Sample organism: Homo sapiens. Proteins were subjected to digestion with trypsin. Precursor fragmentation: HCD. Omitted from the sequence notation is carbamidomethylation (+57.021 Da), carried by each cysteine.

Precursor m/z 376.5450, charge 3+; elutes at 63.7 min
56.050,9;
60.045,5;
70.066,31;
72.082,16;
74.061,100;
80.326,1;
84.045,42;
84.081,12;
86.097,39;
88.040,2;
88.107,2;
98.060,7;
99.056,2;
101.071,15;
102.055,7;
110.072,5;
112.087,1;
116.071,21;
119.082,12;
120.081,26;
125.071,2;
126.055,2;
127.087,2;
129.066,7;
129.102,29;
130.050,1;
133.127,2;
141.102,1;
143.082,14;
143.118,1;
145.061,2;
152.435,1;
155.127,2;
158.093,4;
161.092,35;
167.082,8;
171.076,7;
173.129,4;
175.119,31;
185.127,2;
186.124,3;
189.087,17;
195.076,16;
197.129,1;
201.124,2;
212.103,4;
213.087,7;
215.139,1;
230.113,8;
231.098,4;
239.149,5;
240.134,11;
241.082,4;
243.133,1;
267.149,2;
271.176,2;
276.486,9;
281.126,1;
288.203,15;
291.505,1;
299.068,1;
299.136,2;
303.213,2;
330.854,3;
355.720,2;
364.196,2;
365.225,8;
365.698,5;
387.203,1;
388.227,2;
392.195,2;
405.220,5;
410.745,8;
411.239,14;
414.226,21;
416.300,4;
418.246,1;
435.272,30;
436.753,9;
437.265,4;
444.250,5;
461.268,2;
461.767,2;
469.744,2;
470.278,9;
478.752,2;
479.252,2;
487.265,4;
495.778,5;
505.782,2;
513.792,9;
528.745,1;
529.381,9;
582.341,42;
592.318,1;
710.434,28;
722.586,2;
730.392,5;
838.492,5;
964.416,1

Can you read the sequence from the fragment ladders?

Converting the precursor at m/z 376.5450 (3+) to neutral mass gives 1126.613 Da.

Starting from water plus a proton (19.018), the y series reads from the C-terminus:
y1 175.119: +156.101 = R
y2 288.203: +113.084 = L/I
y3 435.272: +147.069 = F
y4 582.341: +147.069 = F
y5 710.434: +128.093 = K
y6 838.492: +128.058 = Q
Last y ion to whole peptide (MH+): 289.13 = residues left unassigned

Together the steps give [289.13 Da]QKFFLR, with each open stretch written as its mass. Mass does not tell L from I, so L stands for either.

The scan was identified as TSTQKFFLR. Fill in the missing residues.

The gap of 289.13 is TST, calculated 289.127.
Its calculated mass is 1126.613 Da, and the precursor gives 1126.613.

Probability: 99%
Fragment assignments:
ion	m/z
immonium S	60.045
a1	74.061
immonium Q-NH3	84.045
immonium K-NH3	84.081
immonium L/I	86.097
immonium Q	101.071
immonium R-NH3	112.087
immonium F	120.081
y1-NH3	158.093
a2	161.092
b2-H2O	171.076
y1	175.119
b2	189.087
TQ-H2O internal	212.103
TQ internal	230.113
y2-NH3	271.176
y2	288.203
y5++	355.720
y6-NH3++	411.239
y3-NH3	418.246
y3	435.272
y7-H2O++	461.268
y7-H2O++ isotope	461.767
y7++	470.278
y8++	513.792
y4	582.341
y5	710.434
y6	838.492